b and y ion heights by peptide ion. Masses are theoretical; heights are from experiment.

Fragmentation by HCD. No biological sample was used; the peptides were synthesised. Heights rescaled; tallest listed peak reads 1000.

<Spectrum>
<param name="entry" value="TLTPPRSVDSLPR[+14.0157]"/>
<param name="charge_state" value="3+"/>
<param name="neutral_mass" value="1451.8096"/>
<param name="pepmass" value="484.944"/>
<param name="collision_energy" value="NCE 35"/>
<masses>189.135 215.139 286.187 316.187 472.270 486.303 520.796 569.322 601.330 619.846 676.388 700.399 787.431</masses>
<heights>110 300 120 30 50 360 440 1000 60 920 50 20 100</heights>
<ion>"y1" "b2" "y2" "b3" "y8 2+" "y4" "y9 2+" "y10 2+" "y5" "y11 2+" "y12 2+" "y6" "y7"</ion>
</Spectrum>

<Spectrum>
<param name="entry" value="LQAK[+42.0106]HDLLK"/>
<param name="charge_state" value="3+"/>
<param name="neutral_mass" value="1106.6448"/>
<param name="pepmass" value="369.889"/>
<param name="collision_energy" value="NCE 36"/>
<masses>147.113 242.150 260.197 313.187 368.193 373.281 398.240 433.758 488.308 625.367 735.378 795.472 866.509</masses>
<heights>1000 200 390 90 20 170 90 20 220 300 60 60 20</heights>
<ion>"y1" "b2" "y2" "b3" "b6 2+" "y3" "y6 2+" "y7 2+" "y4" "y5" "b6" "y6" "y7"</ion>
</Spectrum>

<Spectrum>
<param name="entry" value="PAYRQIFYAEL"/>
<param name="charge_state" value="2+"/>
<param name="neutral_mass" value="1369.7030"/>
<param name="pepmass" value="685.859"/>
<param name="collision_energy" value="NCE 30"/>
<masses>132.102 169.097 261.145 308.664 332.182 365.206 438.740 488.262 495.245 520.272 555.790 616.320 620.311 729.404 876.473 1039.557 1110.573 1202.620 1239.616 1273.658</masses>
<heights>311 167 189 44 100 322 745 89 56 533 389 167 211 522 1000 611 678 122 244 67</heights>
<ion>"y1" "b2" "y2" "b5 2+" "y3" "b6 2+" "b7 2+" "b4" "y4" "b8 2+" "b9 2+" "b5" "b10 2+" "b6" "b7" "y8" "b9" "y9" "b10" "y10"</ion>
</Spectrum>

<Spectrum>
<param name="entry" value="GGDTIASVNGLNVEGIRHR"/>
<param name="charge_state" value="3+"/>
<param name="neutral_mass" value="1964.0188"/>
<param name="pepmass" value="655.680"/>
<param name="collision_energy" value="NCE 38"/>
<masses>115.050 175.119 230.077 312.178 319.696 331.125 384.217 433.751 444.209 468.279 490.773 547.315 575.826 632.847 638.385 682.381 725.897 761.416 767.427 817.958 866.495 868.482 980.538 1150.644 1264.687</masses>
<heights>80 390 160 140 50 310 20 20 30 20 40 20 480 210 130 140 490 1000 40 180 20 30 40 20 20</heights>
<ion>"b2" "y1" "b3" "y2" "y5 2+" "b4" "y6 2+" "y7 2+" "b5" "y3" "y8 2+" "y9 2+" "y10 2+" "y11 2+" "y5" "y12 2+" "y13 2+" "y14 2+" "y6" "y15 2+" "y7" "y16 2+" "y8" "y10" "y11"</ion>
</Spectrum>

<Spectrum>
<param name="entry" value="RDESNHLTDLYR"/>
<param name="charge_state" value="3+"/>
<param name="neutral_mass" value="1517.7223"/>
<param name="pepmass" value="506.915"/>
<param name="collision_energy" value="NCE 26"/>
<masses>175.119 370.160 426.702 451.266 459.246 477.225 534.739 566.293 602.253 667.341 739.312 780.425</masses>
<heights>77 1000 346 192 115 77 154 154 423 1000 231 346</heights>
<ion>"y1" "b6 2+" "b7 2+" "y3" "y7 2+" "b8 2+" "b9 2+" "y4" "b5" "y5" "b6" "y6"</ion>
</Spectrum>